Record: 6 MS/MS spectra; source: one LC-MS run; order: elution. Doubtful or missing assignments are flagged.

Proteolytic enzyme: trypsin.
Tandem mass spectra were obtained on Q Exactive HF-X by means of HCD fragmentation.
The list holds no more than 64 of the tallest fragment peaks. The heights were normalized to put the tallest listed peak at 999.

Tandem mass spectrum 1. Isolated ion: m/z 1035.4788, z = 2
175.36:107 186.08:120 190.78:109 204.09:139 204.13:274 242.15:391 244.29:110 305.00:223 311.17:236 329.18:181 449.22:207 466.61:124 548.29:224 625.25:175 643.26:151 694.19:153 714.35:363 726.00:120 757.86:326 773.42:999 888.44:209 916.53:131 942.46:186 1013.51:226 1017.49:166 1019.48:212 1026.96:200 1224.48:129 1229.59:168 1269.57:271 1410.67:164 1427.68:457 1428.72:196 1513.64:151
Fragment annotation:
ion	m/z
b2	242.15
b3-H2O	311.17
b3	329.18
y7	773.42
y8	888.44
y9	1019.48
y11	1269.57
y13	1513.64
First choice: LQSVQDESYMDPSNLQSK as its M+1 isotope, probability 0.90
Modifications: none
Chemical formula: C86H137N23O34S
Matched intensity: 35%
Order not shown by the fragments: L1-Q2, V4-Q5, D6-E7, S8-Y9, P12-K18

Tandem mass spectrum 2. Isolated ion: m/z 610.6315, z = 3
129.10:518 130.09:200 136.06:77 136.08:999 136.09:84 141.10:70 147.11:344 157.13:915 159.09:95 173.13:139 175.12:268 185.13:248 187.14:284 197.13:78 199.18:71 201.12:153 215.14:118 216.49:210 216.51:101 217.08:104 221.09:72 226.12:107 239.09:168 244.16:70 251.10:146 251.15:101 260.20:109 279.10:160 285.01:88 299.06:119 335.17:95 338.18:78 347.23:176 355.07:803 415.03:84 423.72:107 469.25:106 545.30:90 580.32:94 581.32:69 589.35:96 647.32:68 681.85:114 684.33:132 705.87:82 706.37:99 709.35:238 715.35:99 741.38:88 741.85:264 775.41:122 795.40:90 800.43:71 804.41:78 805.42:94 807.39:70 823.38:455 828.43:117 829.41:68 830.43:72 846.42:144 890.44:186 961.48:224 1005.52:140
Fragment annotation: none
First choice: unidentified

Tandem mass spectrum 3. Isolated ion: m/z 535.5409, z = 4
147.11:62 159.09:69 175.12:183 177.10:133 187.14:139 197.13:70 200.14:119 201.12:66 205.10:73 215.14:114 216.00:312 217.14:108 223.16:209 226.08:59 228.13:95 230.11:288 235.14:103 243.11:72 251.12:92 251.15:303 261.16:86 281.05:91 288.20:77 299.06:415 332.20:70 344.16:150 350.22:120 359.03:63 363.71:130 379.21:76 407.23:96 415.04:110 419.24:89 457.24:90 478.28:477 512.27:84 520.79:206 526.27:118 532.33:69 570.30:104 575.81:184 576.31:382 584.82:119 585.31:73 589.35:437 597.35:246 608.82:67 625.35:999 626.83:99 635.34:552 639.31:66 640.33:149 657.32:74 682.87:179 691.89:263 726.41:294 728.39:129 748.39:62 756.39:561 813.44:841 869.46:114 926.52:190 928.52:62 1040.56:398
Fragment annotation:
ion	m/z
y1	175.12
internal-GF-CO	177.10
internal-LT-CO	187.14
internal-LT-H2O	197.13
internal-NI-CO	200.14
internal-IS	201.12
internal-GF	205.10
internal-LT	215.14
a2	223.16
internal-NI	228.13
internal-TQ	230.11
internal-QN	243.11
b2	251.15
y2	288.20
b3-H2O	332.20
internal-TQN	344.16
b3	350.22
y6^2+	363.71
y7^2+	407.23
y3	419.24
internal-LTQN	457.24
b5	478.28
y9-NH3^2+	512.27
y9^2+	520.79
y4	532.33
y10-H2O^2+	575.81
y10-NH3^2+	576.31
y10^2+	584.82
y5	589.35
a6	597.35
b6	625.35
y11-NH3^2+	626.83
y11^2+	635.34
y12-H2O^2+	682.87
y12^2+	691.89
y6	726.41
a7	728.39
y13-H2O^2+	748.39
b7	756.39
y7	813.44
b8	869.46
y8	926.52
y9	1040.56
First choice: HLVAGFMLTQNISHGLMLR as its M+1 isotope, probability 0.99
Modifications: none
Chemical formula: C95H156N28O24S2
Matched intensity: 80%
Order not shown by the fragments: H1-L2, A4-G5

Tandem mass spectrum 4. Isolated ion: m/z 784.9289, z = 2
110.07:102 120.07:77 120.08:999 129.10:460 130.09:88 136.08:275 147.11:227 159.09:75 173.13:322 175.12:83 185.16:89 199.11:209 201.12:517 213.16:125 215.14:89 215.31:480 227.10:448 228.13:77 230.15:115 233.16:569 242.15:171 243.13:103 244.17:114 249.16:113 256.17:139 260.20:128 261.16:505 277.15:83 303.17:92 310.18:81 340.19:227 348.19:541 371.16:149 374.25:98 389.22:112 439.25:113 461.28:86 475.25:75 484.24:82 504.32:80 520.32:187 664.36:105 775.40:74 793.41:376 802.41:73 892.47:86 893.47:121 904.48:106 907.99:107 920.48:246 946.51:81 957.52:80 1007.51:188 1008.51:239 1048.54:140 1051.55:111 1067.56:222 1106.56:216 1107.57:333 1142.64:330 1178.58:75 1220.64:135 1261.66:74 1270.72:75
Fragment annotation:
ion	m/z
immonium F	120.08
y1-H2O	129.10
y1-NH3	130.09
immonium Y	136.08
y1	147.11
a2	173.13
b2	201.12
y2	310.18
b3	348.19
internal-PSGE	371.16
b4	461.28
internal-FIVD	475.25
internal-PSGEL	484.24
y7	793.41
y8	892.47
y9	1007.51
y9 iso1	1008.51
y10	1106.56
y10 iso1	1107.57
First choice: SLFIVDVPSGELYK as its M+2 isotope, probability 0.99
Modifications: none
Chemical formula: C74H115N15O22
Matched intensity: 43%
Order not shown by the fragments: S1-L2, P8-L12

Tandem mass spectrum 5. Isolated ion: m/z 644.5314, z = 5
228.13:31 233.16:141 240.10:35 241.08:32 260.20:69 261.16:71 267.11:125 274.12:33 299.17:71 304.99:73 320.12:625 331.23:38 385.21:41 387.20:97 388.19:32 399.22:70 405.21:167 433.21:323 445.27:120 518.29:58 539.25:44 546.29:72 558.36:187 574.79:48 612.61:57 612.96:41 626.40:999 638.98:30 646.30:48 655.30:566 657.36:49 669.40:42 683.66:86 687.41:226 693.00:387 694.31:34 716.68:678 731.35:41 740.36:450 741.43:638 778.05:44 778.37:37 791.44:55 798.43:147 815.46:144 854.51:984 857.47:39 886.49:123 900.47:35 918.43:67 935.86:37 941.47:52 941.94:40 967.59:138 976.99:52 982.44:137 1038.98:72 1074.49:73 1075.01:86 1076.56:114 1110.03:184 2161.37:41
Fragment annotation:
ion	m/z
internal-LN	228.13
y2	260.20
b2	267.11
internal-LNA	299.17
y3	331.23
y7-H2O^2+	399.22
y4	445.27
y5	558.36
b16^3+	612.61
b17^3+	655.30
y6-H2O	669.40
y6	687.41
b18^3+	693.00
b19^3+	716.68
b20^3+	740.36
b21^3+	778.05
y7-NH3	798.43
y7	815.46
y8	886.49
b16^2+	918.43
b17^2+	982.44
b18^2+	1038.98
b19^2+	1074.49
b20^2+	1110.03
First choice: HEAFESDLAAHQDRVEQIAAIAQELNALK as its M+1 isotope, probability 0.90
Modifications: none
Chemical formula: C139H221N41O47
Matched intensity: 42%
Order not shown by the fragments: H1-E2, A3-E16, L28-K29

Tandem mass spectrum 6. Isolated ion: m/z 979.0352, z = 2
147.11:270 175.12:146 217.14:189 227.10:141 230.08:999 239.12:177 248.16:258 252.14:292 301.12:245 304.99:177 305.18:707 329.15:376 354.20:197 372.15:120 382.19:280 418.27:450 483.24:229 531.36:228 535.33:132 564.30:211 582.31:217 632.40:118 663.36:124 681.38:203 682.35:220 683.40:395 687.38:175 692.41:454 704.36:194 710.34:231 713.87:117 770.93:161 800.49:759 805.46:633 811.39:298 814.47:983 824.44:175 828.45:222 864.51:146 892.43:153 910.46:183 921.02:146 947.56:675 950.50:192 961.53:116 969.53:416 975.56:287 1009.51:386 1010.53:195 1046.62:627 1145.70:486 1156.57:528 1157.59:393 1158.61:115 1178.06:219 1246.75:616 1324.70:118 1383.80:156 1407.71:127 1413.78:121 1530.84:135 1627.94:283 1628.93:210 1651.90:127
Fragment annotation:
ion	m/z
y1	147.11
b2	230.08
internal-HT	239.12
y2	248.16
y3	305.18
b3	329.15
internal-PFH	382.19
y4	418.27
y5	531.36
internal-PFHTV	582.31
y6	632.40
internal-PFHTVV	681.38
y13-H2O^2+	683.40
y13^2+	692.41
b13-H2O^2+	704.36
b6	710.34
y8	800.49
y15-H2O^2+	805.46
b7	811.39
y15^2+	814.47
b8-H2O	892.43
b8	910.46
y17^2+	921.02
y9	947.56
prec-H2O^2+	969.53
b9	1009.51
y10	1046.62
y11	1145.70
b10	1156.57
y12	1246.75
y13	1383.80
b13-H2O	1407.71
y14	1530.84
y15	1627.94
b15	1651.90
First choice: DNVPFHTVVFPATLLGTK as its M+1 isotope, probability 0.99
Modifications: none
Chemical formula: C92H142N22O25
Matched intensity: 71%
Order not shown by the fragments: P11-A12